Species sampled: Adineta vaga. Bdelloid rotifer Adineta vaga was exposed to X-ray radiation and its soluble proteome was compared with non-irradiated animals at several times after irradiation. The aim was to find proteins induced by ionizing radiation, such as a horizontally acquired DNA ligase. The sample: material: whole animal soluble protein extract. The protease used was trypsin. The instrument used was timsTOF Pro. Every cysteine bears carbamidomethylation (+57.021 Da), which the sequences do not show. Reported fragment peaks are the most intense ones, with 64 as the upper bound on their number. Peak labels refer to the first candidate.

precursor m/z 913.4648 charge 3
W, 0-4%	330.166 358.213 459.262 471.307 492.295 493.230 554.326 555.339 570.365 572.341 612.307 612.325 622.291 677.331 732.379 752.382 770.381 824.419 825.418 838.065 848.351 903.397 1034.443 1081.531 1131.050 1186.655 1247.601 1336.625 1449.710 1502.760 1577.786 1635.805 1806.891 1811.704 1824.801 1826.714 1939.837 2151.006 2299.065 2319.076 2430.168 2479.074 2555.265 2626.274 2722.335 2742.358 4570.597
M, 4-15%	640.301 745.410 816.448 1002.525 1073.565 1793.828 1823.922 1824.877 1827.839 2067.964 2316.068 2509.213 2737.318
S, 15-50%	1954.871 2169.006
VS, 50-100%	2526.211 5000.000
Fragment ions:
m/z 492.30: y4
m/z 770.38: y6
m/z 1954.87: y16
m/z 2067.96: y17
m/z 2169.01: y18
m/z 2316.07: y19
m/z 2526.21: y21
m/z 570.37: b5
m/z 2151.01: y18-H2O
m/z 2299.07: y19-NH3
m/z 358.21: internal PLF
m/z 459.26: internal PLFT
m/z 572.34: internal PLFTL
m/z 732.38: internal PLFTLC
Proposed peptide: IVPLFTLCSEQLSQQSHYDFGLR
Chance of being right: 90%
Modifications: only the fixed ones; Elemental formula: C123H188N32O37S; Calculated mass: 2737.3534 Da; Mass error: +7.0 ppm; Share of listed intensity explained: 44%; Bond coverage: 7 of 22; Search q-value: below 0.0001; Observed mass: 2737.373 Da; Order taken from the database: I1-V2, P3-L4, C8-H17, Y18-D19, F20-R23
Probable second peptide in the scan: SEIYFIAWAPDTATIK/2 at m/z 913.48, with b3 330.17, b4 493.23, b5 640.30, y7 745.41, y8 816.45, b7 824.42, y9 1002.53, y10 1073.57, b9 1081.53, y11 1186.66